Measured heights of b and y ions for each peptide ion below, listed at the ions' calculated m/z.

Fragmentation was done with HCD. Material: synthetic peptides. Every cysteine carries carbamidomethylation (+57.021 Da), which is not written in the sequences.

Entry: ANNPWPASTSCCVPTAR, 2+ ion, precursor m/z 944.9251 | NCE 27
[175.119,30](y1) [186.087,70](b2) [300.130,110](b3) [397.183,110](b4) [444.257,280](y4)
[543.325,10](y5) [583.262,100](b5) [653.798,210](y12²⁺) [680.315,10](b6) [703.356,20](y6)
[746.837,60](y13²⁺) [751.352,20](b7) [795.364,250](y14²⁺) [838.384,10](b8) [852.385,70](y15²⁺)
[863.386,40](y7) [950.418,70](y8) [1051.466,80](y9) [1138.498,100](y10) [1209.535,70](y11)
[1306.588,1000](y12) [1492.667,60](y13) [1589.720,60](y14)

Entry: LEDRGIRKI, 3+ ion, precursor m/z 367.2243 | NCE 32
[132.102,10](y1) [243.134,10](b2) [260.197,30](y2) [371.756,200](y6²⁺) [416.298,20](y3)
[429.269,290](y7²⁺) [484.785,170](b8²⁺) [493.791,1000](y8²⁺) [529.382,10](y4) [571.283,20](b5)
[586.404,80](y5)

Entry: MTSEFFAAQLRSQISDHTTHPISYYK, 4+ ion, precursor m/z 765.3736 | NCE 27
[147.113,41](y1) [233.095,257](b2) [310.176,41](y2) [320.127,27](b3) [449.170,54](b4)
[560.271,54](y4) [623.814,95](y10²⁺) [681.328,27](y11²⁺) [682.685,27](y17³⁺) [725.371,68](y18³⁺)
[749.050,135](y19³⁺) [770.408,95](y6) [772.729,216](y20³⁺) [781.386,14](y13²⁺) [821.752,459](y21³⁺)
[870.775,473](y22³⁺) [888.931,54](y15²⁺) [907.467,54](y7) [913.789,203](y23³⁺) [942.800,1000](y24³⁺)
[976.482,338](y25³⁺) [1008.515,68](y8) [1023.524,27](y17²⁺) [1109.563,41](y9) [1123.072,41](y19²⁺)
[1158.590,68](y20²⁺) [1232.124,41](y21²⁺) [1246.621,27](y10) [1305.659,27](y22²⁺)

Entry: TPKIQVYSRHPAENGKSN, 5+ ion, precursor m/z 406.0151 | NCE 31
[133.061,698](y1) [199.108,140](b2) [220.093,674](y2) [348.188,279](y3) [404.228,512](b10³⁺)
[405.209,1000](y4) [408.696,628](y8²⁺) [459.258,302](b8²⁺) [460.258,163](b12³⁺) [519.252,674](y5)
[529.594,93](y14³⁺) [537.309,558](b9²⁺) [568.345,209](b5) [598.792,256](y11²⁺) [605.838,814](b10²⁺)
[648.295,512](y6) [667.414,116](b6) [680.324,233](y12²⁺) [719.332,302](y7) [729.858,186](y13²⁺)